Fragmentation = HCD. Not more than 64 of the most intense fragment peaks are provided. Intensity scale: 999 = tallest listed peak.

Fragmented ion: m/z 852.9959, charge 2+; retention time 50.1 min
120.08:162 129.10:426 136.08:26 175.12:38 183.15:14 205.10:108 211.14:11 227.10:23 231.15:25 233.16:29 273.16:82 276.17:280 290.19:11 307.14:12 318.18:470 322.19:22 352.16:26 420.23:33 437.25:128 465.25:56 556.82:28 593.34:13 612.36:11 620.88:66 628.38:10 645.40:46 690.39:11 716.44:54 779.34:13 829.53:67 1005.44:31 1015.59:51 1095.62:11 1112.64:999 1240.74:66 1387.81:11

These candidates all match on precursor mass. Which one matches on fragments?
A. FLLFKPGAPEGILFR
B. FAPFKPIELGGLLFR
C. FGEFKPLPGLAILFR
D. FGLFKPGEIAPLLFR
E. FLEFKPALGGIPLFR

D

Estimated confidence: confident
Peak assignments: y(1) at 175.12 | y(2) at 322.19 | y(5) at 645.40 | y(6) at 716.44 | y(7) at 829.53 | y(9) at 1015.59 | y(10) at 1112.64 | y(10)++ at 556.82 | y(11) at 1240.74 | y(11)++ at 620.88 | y(12) at 1387.81 | b(2) at 205.10 | b(3) at 318.18 | b(4) at 465.25 | b(5) at 593.34 | b(6) at 690.39 | y(5)-NH3 at 628.38 | y(10)-NH3 at 1095.62 | y(11)-NH3++ at 612.36 | a(3) at 290.19 | a(4) at 437.25 | internal PL-CO at 183.15 | internal PL at 211.14 | internal FK at 276.17 | immonium F at 120.08